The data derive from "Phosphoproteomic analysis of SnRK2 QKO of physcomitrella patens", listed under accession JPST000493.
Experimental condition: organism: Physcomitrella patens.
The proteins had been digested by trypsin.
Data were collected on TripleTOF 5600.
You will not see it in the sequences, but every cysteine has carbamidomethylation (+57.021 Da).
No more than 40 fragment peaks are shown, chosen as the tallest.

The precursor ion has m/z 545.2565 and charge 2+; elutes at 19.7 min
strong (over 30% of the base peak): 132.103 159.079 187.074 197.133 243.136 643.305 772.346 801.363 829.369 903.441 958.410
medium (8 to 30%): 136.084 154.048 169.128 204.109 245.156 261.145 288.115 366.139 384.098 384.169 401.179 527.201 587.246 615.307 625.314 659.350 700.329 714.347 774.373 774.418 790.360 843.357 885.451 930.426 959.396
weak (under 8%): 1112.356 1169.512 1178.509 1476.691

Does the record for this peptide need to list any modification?
None.

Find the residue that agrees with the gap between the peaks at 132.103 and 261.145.
The interval measures 129.042 and matches glutamate (E), residue mass 129.043.

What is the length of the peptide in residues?
9 residues long.

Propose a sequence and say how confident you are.
* DAEDRLEEL, 98%

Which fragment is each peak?
132.103: y1, 159.079: a2, 187.074: b2, 243.136: y2-H2O, 261.145: y2, 288.115: a3, 401.179: int EDR, 587.246: b5, 700.329: b6, 829.369: b7, 903.441: y7, 958.410: b8

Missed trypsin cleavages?
The sequence shows 1: after R5.